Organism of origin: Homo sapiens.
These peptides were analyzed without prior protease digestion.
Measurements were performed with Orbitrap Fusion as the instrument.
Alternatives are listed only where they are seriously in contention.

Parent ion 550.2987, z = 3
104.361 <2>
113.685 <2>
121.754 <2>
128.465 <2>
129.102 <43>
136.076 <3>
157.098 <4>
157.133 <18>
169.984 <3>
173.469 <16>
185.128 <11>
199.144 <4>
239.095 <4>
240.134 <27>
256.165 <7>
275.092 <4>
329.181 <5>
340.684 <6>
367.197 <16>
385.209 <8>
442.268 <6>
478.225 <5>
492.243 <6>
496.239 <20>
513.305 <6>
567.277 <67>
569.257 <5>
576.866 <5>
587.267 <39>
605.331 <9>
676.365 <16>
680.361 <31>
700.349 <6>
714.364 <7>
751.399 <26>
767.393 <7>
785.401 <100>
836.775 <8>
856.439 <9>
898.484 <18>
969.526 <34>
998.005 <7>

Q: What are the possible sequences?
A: VVKEEEAIALAEKYG, 0.99

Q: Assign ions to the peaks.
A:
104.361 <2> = ?
113.685 <2> = ?
121.754 <2> = ?
128.465 <2> = ?
129.102 <43> = ?
136.076 <3> = Y immonium
157.098 <4> = ?
157.133 <18> = internal-AI-CO
169.984 <3> = ?
173.469 <16> = ?
185.128 <11> = internal-AI
199.144 <4> = b2
239.095 <4> = ?
240.134 <27> = ?
256.165 <7> = internal-AIA
275.092 <4> = ?
329.181 <5> = internal-AEK
340.684 <6> = y6++
367.197 <16> = y3
385.209 <8> = internal-EAIA
442.268 <6> = internal-LAEK
478.225 <5> = y4-H2O
492.243 <6> = internal-AEKY
496.239 <20> = y4
513.305 <6> = ?
567.277 <67> = y5
569.257 <5> = ?
576.866 <5> = ?
587.267 <39> = ?
605.331 <9> = ?
676.365 <16> = ?
680.361 <31> = y6
700.349 <6> = ?
714.364 <7> = b6
751.399 <26> = y7
767.393 <7> = b7-H2O
785.401 <100> = b7
836.775 <8> = ?
856.439 <9> = ?
898.484 <18> = b8
969.526 <34> = b9
998.005 <7> = ?

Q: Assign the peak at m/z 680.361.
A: The annotation at m/z 680.361 is y6, which stands for the last 6 residues (LAEKYG), charge 1+.

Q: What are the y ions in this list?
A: y3, y4, y5, y6 and y7.

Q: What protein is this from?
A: Ras-related protein Rab-27A (RAB27A, P51159), residues 142 to 156.